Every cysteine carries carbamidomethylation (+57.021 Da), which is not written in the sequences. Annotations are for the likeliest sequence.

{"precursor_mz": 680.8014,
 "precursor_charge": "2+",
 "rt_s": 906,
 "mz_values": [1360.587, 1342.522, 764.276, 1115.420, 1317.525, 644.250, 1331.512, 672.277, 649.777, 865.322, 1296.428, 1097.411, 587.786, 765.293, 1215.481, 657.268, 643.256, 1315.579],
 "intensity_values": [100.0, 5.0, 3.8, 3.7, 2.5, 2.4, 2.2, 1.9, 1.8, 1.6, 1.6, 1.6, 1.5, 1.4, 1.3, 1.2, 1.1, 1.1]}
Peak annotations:
b6	764.276
b7	865.322
b9	1115.420
b9-H2O	1097.411
First choice: RDDFDDTYSVK
Assignment confidence: high
Modified residues: none
Theoretical neutral mass: 1359.5943 Da
Backbone bonds with an ion: 3 of 10
Protein match: Involucrin repeat protein (PDIGIT_LOCUS8167, A0A9W4XNM9)
Protein positions: 641-651
Measured neutral mass: 1359.588 Da
Stretches of unproven order: R1-D6, Y8-S9, V10-K11

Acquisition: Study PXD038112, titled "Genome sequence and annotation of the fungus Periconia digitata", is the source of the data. Organism: Periconia digitata. Recorded for this sample: strain: Y3 (CNCM I-4278); material: mycelium. The digesting enzyme was trypsin. Measured on timsTOF Pro.